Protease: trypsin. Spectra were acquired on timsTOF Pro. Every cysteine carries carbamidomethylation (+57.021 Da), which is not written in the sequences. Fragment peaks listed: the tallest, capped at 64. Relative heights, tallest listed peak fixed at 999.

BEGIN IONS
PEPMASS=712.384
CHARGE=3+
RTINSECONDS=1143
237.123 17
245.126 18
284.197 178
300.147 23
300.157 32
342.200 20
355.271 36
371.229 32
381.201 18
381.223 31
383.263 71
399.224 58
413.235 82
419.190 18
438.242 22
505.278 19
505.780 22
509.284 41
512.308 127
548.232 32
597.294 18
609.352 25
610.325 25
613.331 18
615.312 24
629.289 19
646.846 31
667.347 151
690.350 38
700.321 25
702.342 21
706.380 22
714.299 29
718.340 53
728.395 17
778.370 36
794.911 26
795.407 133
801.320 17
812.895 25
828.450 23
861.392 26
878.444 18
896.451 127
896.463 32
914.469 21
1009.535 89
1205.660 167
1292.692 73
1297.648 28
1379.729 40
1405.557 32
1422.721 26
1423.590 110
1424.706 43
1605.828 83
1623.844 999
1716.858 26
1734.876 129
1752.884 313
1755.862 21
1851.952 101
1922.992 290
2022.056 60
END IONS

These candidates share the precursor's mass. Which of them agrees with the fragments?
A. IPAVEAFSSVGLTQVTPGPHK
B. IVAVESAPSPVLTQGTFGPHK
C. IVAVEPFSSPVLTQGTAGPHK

C. Compare the matched b and y ions: 5 for A, 10 for B and 22 for C.

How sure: firm
Explained peaks: {"381.223": "y3", "438.242": "y4", "509.284": "y5", "610.325": "y6", "667.347": "y7", "795.407": "y8", "896.463": "y9", "1009.535": "y10", "505.278": "y10^2", "1205.660": "y12", "1292.692": "y13", "646.846": "y13^2", "1379.729": "y14", "1623.844": "y16", "1752.884": "y17", "1922.992": "y19", "2022.056": "y20", "284.197": "b3", "383.263": "b4", "512.308": "b5", "609.352": "b6", "1851.952": "b19", "778.370": "y8-NH3", "878.444": "y9-H2O", "1605.828": "y16-H2O", "1734.876": "y17-H2O", "355.271": "a4", "706.380": "precursor-H2O^3", "245.126": "int PF", "399.224": "int VAVE", "419.190": "int PFSS", "615.312": "int PFSSPV", "505.780": "y10^2 isotope"}